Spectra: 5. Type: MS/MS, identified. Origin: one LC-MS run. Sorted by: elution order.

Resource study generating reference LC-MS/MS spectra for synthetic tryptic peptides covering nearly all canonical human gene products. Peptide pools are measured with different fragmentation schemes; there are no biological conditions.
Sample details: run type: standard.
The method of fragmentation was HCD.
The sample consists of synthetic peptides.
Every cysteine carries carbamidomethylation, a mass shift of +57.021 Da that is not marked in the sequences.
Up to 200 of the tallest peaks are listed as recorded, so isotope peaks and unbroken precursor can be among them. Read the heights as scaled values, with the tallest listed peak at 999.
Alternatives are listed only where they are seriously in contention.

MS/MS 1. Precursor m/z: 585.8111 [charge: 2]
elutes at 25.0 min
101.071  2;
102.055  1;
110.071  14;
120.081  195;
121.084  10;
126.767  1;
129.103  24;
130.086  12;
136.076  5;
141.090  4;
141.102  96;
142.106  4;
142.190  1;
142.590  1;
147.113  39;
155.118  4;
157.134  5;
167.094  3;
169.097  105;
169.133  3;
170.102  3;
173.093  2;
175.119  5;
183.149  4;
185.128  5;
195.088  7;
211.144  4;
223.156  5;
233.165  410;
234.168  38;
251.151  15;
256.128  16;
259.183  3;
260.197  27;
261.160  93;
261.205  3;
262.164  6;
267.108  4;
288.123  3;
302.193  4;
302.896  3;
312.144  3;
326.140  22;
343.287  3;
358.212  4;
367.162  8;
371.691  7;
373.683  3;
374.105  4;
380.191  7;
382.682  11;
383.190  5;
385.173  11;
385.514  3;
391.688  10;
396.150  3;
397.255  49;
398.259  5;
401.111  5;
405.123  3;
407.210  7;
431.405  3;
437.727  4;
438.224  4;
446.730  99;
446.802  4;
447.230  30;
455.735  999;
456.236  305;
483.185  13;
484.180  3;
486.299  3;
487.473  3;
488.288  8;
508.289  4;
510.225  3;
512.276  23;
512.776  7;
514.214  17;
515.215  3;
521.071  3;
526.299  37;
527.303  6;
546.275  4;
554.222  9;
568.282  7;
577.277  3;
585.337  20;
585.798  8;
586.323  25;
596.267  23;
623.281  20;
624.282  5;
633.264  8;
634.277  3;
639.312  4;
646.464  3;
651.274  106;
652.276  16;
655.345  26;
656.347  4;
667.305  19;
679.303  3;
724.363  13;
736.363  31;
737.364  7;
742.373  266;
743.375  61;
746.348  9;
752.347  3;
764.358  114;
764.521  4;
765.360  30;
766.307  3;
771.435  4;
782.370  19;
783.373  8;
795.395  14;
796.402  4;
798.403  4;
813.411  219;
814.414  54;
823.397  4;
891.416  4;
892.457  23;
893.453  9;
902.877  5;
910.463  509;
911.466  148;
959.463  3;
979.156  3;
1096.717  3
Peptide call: FLPASEEHLK
Certainty: almost certain, 99%
Formula: C54H83N13O16
Theoretical neutral mass: 1169.6081 Da
What each peak is:
  147.113 y1
  260.197 y2
  397.255 y3
  526.299 y4
  655.345 y5
  742.373 y6
  371.691 y6^2
  813.411 y7
  407.210 y7^2
  910.463 y8
  455.735 y8^2
  512.276 y9^2
  261.160 b2
  358.212 b3
  129.103 y1-H2O
  130.086 y1-NH3
  508.289 y4-H2O
  724.363 y6-H2O
  795.395 y7-H2O
  892.457 y8-H2O
  446.730 y8-H2O^2
  233.165 a2
  141.102 int. PA-CO
  169.097 int. PA
  183.149 int. LP-CO
  211.144 int. LP
  223.156 int. HL-CO
  251.151 int. HL
  256.128 int. PAS
  267.108 int. EH
  380.191 int. EHL
  385.173 int. PASE
  396.150 int. EEH
  483.185 int. SEEH
  514.214 int. PASEE
  651.274 int. PASEEH
  102.055 E immonium
  110.071 H immonium
  120.081 F immonium
  121.084 F immonium iso1
  142.106 int. PA-CO iso1
  170.102 int. PA iso1
  234.168 a2 iso1
  262.164 b2 iso1
  398.259 y3 iso1
  447.230 y8-H2O^2 iso1
  456.236 y8^2 iso1
  512.776 y9^2 iso1
  515.215 int. PASEE iso1
  527.303 y4 iso1
  652.276 int. PASEEH iso1
  656.347 y5 iso1
  743.375 y6 iso1
  796.402 y7-H2O iso1
  814.414 y7 iso1
  893.453 y8-H2O iso1
  911.466 y8 iso1

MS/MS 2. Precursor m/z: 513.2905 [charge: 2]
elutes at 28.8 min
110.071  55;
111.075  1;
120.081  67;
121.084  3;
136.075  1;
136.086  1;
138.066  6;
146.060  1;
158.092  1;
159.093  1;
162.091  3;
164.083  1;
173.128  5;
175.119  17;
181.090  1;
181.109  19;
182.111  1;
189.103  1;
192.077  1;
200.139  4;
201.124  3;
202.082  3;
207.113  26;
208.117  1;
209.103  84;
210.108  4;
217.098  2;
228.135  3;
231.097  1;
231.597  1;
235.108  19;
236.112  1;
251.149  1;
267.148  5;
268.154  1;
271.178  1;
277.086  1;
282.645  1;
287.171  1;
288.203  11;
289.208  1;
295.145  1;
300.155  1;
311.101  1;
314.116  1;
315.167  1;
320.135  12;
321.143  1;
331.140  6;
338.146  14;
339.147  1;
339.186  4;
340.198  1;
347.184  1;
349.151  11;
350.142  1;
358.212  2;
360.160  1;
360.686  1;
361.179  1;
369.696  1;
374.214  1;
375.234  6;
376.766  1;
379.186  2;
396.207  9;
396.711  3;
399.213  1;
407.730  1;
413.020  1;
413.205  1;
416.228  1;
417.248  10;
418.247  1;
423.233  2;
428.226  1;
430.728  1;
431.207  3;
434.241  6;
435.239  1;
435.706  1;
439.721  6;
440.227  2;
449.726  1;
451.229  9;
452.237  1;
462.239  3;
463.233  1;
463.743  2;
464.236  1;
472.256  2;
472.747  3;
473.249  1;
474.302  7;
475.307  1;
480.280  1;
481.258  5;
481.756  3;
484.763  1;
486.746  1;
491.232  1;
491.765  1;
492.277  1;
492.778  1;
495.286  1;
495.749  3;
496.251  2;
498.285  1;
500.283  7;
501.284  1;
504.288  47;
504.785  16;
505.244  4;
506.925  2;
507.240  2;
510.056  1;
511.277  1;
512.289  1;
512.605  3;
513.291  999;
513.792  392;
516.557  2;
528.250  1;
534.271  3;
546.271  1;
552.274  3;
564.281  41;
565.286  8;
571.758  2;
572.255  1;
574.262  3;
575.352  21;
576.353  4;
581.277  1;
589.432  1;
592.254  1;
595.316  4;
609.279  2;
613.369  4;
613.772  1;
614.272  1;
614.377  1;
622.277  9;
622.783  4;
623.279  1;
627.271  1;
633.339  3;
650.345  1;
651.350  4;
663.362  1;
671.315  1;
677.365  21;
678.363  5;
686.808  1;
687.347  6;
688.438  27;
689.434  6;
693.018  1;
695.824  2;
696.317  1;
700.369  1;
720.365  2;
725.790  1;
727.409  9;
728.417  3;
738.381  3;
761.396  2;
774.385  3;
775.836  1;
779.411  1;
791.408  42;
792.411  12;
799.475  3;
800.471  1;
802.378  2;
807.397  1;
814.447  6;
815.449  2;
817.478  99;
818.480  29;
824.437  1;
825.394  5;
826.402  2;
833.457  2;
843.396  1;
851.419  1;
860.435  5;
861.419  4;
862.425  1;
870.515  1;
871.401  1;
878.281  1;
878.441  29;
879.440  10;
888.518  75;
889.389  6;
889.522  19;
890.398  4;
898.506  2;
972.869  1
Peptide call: HAELTVSLR
Certainty: almost certain, 99%
Formula: C44H76N14O14
Theoretical neutral mass: 1024.5665 Da
What each peak is:
  175.119 y1
  288.203 y2
  375.234 y3
  474.302 y4
  575.352 y5
  688.438 y6
  817.478 y7
  888.518 y8
  209.103 b2
  338.146 b3
  451.229 b4
  552.274 b5
  651.350 b6
  738.381 b7
  369.696 b7^2
  158.092 y1-NH3
  271.178 y2-NH3
  358.212 y3-NH3
  799.475 y7-H2O
  870.515 y8-H2O
  320.135 b3-H2O
  534.271 b5-H2O
  633.339 b6-H2O
  720.365 b7-H2O
  360.686 b7-H2O^2
  833.457 b8-H2O
  181.109 a2
  423.233 a4
  504.288 parent-H2O^2
  513.291 parent^2
  173.128 int. TV-CO
  201.124 int. TV
  110.071 H immonium
  111.075 H immonium iso1
  182.111 a2 iso1
  210.108 b2 iso1
  289.208 y2 iso1
  339.147 b3 iso1
  452.237 b4 iso1
  475.307 y4 iso1
  513.792 parent^2 iso1
  576.353 y5 iso1
  800.471 y7-H2O iso1
  818.480 y7 iso1
  889.522 y8 iso1

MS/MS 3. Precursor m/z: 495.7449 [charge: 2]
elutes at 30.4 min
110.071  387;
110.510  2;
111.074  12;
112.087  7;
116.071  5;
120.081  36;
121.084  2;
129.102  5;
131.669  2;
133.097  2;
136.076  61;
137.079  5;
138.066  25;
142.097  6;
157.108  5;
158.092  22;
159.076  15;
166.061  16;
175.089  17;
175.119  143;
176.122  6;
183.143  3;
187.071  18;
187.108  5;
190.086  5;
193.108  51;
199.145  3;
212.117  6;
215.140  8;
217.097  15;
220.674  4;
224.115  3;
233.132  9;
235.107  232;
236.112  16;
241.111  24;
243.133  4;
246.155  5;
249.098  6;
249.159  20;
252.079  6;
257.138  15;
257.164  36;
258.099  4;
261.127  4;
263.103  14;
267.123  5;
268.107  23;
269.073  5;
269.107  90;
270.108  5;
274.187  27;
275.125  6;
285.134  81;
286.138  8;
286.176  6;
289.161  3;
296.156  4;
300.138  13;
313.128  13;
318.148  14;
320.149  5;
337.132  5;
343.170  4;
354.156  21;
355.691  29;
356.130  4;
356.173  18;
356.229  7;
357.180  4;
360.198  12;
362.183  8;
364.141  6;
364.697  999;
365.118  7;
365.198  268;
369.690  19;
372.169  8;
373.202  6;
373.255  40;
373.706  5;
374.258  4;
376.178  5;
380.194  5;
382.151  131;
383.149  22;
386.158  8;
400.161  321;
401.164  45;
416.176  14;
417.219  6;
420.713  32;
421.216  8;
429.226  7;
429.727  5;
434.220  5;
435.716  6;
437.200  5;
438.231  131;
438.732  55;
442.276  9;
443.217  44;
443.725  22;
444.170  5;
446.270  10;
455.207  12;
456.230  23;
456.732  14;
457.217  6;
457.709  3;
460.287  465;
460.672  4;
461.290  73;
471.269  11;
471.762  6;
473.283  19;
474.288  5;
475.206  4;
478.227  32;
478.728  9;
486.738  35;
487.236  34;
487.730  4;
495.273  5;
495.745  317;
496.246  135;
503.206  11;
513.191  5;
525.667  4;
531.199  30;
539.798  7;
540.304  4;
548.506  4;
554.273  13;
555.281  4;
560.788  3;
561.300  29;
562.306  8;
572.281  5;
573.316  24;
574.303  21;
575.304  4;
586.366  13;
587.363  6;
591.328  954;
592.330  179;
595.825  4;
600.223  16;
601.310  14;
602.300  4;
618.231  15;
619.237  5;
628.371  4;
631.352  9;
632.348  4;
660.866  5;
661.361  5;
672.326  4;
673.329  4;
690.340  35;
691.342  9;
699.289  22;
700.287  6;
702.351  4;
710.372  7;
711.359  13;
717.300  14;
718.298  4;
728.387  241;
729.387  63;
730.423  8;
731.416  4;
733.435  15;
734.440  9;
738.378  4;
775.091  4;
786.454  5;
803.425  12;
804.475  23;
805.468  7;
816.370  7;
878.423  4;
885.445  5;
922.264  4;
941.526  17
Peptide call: DFHMSVVR
Certainty: almost certain, 99%
Formula: C43H67N13O12S
Theoretical neutral mass: 989.4753 Da
What each peak is:
  175.119 y1
  274.187 y2
  373.255 y3
  460.287 y4
  591.328 y5
  728.387 y6
  364.697 y6^2
  438.231 y7^2
  263.103 b2
  400.161 b3
  531.199 b4
  618.231 b5
  717.300 b6
  816.370 b7
  157.108 y1-H2O
  158.092 y1-NH3
  257.164 y2-NH3
  356.229 y3-NH3
  442.276 y4-H2O
  573.316 y5-H2O
  574.303 y5-NH3
  710.372 y6-H2O
  711.359 y6-NH3
  355.691 y6-H2O^2
  429.226 y7-H2O^2
  382.151 b3-H2O
  513.191 b4-H2O
  600.223 b5-H2O
  699.289 b6-H2O
  235.107 a2
  372.169 a3
  503.206 a4
  486.738 parent-H2O^2
  495.745 parent^2
  187.108 int. SV
  199.145 int. VV
  241.111 int. HM-CO
  257.138 int. FH-CO
  269.107 int. HM
  285.134 int. FH
  286.176 int. SVV
  300.138 int. MSV-H2O
  318.148 int. MSV
  416.176 int. FHM
  417.219 int. MSVV
  455.207 int. HMSV
  110.071 H immonium
  112.087 R-NH3 immonium
  120.081 F immonium
  111.074 H immonium iso1
  121.084 F immonium iso1
  176.122 y1 iso1
  236.112 a2 iso1
  270.108 int. HM iso1
  286.138 int. FH iso1
  365.198 y6^2 iso1
  374.258 y3 iso1
  401.164 b3 iso1
  429.727 y7-H2O^2 iso1
  438.732 y7^2 iso1
  461.290 y4 iso1
  487.236 parent-H2O^2 iso1
  496.246 parent^2 iso1
  575.304 y5-NH3 iso1
  592.330 y5 iso1
  619.237 b5 iso1
  700.287 b6-H2O iso1
  718.298 b6 iso1
  729.387 y6 iso1

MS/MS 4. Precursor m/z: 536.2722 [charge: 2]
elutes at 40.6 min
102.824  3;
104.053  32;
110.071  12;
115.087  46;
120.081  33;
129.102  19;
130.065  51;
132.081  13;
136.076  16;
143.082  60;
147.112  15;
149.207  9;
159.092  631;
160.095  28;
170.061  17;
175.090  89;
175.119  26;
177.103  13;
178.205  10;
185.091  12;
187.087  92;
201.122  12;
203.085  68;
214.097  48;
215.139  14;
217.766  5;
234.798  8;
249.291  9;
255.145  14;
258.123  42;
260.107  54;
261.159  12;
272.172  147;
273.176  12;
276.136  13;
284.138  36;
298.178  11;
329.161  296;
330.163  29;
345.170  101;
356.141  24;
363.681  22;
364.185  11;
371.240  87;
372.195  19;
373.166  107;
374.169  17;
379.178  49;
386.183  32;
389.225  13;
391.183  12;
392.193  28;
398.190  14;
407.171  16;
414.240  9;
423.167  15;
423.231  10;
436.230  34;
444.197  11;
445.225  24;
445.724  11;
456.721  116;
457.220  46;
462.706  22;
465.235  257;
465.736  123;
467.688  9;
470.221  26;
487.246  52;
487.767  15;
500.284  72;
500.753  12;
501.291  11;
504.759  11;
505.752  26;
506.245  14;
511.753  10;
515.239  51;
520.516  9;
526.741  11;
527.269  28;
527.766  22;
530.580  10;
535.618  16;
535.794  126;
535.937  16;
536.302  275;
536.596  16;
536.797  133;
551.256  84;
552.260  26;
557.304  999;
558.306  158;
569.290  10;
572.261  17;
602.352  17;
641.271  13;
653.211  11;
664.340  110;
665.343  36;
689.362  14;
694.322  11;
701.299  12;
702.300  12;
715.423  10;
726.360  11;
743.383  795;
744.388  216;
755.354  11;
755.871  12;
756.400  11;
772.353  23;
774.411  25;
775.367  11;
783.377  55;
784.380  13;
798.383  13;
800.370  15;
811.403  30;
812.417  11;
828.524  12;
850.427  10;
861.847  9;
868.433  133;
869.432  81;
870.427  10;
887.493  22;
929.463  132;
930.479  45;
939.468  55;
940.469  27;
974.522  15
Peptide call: AAWWGEVPR
Certainty: almost certain, 99%
Formula: C51H70N14O12
Theoretical neutral mass: 1070.5298 Da
What each peak is:
  175.119 y1
  272.172 y2
  371.240 y3
  500.284 y4
  557.304 y5
  743.383 y6
  372.195 y6^2
  929.463 y7
  465.235 y7^2
  500.753 y8^2
  143.082 b2
  329.161 b3
  515.239 b4
  572.261 b5
  701.299 b6
  800.370 b7
  255.145 y2-NH3
  726.360 y6-NH3
  363.681 y6-NH3^2
  456.721 y7-NH3^2
  115.087 a2
  487.246 a4
  527.269 parent-H2O^2
  258.123 int. AW
  345.170 int. WW-CO
  373.166 int. WW
  159.092 W immonium
  160.095 W immonium iso1
  273.176 y2 iso1
  330.163 b3 iso1
  364.185 y6-NH3^2 iso1
  374.169 int. WW iso1
  457.220 y7-NH3^2 iso1
  465.736 y7^2 iso1
  501.291 y4 iso1
  527.766 parent-H2O^2 iso1
  558.306 y5 iso1
  744.388 y6 iso1

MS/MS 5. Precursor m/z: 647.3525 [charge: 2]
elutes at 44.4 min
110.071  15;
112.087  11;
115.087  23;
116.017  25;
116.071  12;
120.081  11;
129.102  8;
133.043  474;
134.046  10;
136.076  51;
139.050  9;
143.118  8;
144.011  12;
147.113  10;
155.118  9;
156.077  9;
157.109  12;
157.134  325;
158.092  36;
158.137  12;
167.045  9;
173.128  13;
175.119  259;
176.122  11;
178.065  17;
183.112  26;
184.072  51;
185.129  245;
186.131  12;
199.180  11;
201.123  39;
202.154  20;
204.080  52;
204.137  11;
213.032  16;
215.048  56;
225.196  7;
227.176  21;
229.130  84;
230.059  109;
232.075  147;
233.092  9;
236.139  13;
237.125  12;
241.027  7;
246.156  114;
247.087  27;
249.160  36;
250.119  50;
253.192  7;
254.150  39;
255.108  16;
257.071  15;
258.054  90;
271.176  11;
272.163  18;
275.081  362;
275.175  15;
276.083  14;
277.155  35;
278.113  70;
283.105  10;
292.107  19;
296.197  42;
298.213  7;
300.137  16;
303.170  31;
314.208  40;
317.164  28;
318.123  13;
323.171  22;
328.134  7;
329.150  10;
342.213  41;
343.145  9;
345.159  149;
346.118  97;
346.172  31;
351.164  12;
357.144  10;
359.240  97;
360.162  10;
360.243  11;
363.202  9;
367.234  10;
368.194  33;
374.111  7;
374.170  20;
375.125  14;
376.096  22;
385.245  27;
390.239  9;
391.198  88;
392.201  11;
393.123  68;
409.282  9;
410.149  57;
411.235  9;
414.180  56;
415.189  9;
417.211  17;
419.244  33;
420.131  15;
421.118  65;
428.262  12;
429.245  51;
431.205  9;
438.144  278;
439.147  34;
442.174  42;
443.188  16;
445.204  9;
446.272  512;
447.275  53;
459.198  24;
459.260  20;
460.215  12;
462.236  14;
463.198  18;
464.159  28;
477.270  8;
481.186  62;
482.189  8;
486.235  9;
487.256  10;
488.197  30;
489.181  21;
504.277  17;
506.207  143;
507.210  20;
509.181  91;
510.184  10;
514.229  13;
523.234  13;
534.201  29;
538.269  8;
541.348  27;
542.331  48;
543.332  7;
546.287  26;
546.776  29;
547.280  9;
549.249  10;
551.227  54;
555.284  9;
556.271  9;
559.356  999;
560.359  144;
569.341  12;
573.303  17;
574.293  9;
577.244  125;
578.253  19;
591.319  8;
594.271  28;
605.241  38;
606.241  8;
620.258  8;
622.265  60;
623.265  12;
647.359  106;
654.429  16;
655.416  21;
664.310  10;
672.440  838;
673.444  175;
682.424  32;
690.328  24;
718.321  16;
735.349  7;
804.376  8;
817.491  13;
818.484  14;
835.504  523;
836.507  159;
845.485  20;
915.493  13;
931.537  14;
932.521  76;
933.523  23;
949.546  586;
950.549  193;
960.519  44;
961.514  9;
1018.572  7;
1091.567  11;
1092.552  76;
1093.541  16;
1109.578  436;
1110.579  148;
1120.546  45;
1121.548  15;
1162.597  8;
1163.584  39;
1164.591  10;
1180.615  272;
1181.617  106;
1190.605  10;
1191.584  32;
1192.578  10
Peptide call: IACNYILSLAR
Certainty: almost certain, 99%
Formula: C57H96N16O16S
Theoretical neutral mass: 1292.6911 Da
What each peak is:
  175.119 y1
  246.156 y2
  359.240 y3
  446.272 y4
  559.356 y5
  672.440 y6
  835.504 y7
  949.546 y8
  1109.578 y9
  1180.615 y10
  185.129 b2
  345.159 b3
  459.198 b4
  622.265 b5
  735.349 b6
  157.109 y1-H2O
  158.092 y1-NH3
  229.130 y2-NH3
  342.213 y3-NH3
  428.262 y4-H2O
  429.245 y4-NH3
  541.348 y5-H2O
  542.331 y5-NH3
  271.176 y5-H2O^2
  654.429 y6-H2O
  655.416 y6-NH3
  817.491 y7-H2O
  818.484 y7-NH3
  931.537 y8-H2O
  932.521 y8-NH3
  1091.567 y9-H2O
  1092.552 y9-NH3
  546.287 y9-H2O^2
  546.776 y9-NH3^2
  1162.597 y10-H2O
  1163.584 y10-NH3
  442.174 b4-NH3
  605.241 b5-NH3
  718.321 b6-NH3
  157.134 a2
  317.164 a3
  431.205 a4
  594.271 a5
  173.128 int. LS-CO
  183.112 int. LS-H2O
  199.180 int. IL-CO
  201.123 int. LS
  204.080 int. AC-CO
  227.176 int. IL
  232.075 int. AC
  247.087 int. CN-CO
  249.160 int. YI-CO
  250.119 int. NY-CO
  254.150 int. SLA-H2O
  272.163 int. SLA
  275.081 int. CN
  277.155 int. YI
  278.113 int. NY
  296.197 int. ILS-H2O
  314.208 int. ILS
  346.118 int. ACN
  385.245 int. LSLA
  390.239 int. YIL
  391.198 int. NYI
  438.144 int. CNY
  477.270 int. YILS
  509.181 int. ACNY
  551.227 int. CNYI
  112.087 R-NH3 immonium
  133.043 C(cam) immonium
  136.076 Y immonium
  134.046 C(cam) immonium iso1
  158.137 a2 iso1
  176.122 y1 iso1
  186.131 b2 iso1
  276.083 int. CN iso1
  360.243 y3 iso1
  392.201 int. NYI iso1
  439.147 int. CNY iso1
  447.275 y4 iso1
  510.184 int. ACNY iso1
  543.332 y5-NH3 iso1
  547.280 y9-NH3^2 iso1
  560.359 y5 iso1
  606.241 b5-NH3 iso1
  623.265 b5 iso1
  673.444 y6 iso1
  836.507 y7 iso1
  933.523 y8-NH3 iso1
  950.549 y8 iso1
  1110.579 y9 iso1
  1164.591 y10-NH3 iso1
  1181.617 y10 iso1